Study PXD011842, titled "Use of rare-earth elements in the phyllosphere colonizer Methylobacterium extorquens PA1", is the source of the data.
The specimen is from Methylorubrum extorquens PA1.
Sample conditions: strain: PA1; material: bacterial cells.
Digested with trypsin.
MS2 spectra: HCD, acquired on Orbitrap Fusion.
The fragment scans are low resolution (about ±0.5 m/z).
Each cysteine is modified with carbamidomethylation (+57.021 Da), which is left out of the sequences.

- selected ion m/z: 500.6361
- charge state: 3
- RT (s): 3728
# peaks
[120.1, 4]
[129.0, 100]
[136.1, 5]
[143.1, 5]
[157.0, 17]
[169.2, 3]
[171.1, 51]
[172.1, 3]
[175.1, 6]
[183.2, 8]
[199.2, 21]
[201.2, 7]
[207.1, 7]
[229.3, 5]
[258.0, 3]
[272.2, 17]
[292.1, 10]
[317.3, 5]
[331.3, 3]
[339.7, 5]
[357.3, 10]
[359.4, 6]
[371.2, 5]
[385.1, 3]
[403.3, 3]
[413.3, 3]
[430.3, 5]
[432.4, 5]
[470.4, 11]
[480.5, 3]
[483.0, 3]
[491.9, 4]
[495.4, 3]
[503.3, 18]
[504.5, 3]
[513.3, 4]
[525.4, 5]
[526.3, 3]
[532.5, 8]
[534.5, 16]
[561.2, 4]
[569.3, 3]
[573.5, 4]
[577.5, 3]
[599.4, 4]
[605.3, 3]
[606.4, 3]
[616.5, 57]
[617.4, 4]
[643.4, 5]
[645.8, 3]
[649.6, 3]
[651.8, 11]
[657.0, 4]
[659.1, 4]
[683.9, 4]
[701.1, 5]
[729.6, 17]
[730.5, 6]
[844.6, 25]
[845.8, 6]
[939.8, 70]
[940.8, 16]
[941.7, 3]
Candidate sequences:
1. VVAYKPLLDAAIAR (confidence 0.99)
Elemental formula: C70H118N18O18
Monoisotopic mass: 1498.8871 Da
Mass error: -0.5 ppm
Share of listed intensity explained: 46%
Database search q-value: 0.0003
Precursor neutral mass: 1498.886 Da
Order taken from the database: A3-Y4, P6-L7, D9-A10, I12-A13
Fragment annotation: 171.1 = a2 | 175.1 = y1 | 199.2 = b2 | 229.3 = y2-NH3 | 359.4 = y3 | 430.3 = y4 | 470.4 = y9^2 | 534.5 = y10^2 | 616.5 = y6 | 617.4 = y6 13C | 651.8 = y12^2 | 701.1 = y13^2 | 729.6 = y7 | 730.5 = y7 13C | 939.8 = y9 | 940.8 = y9 13C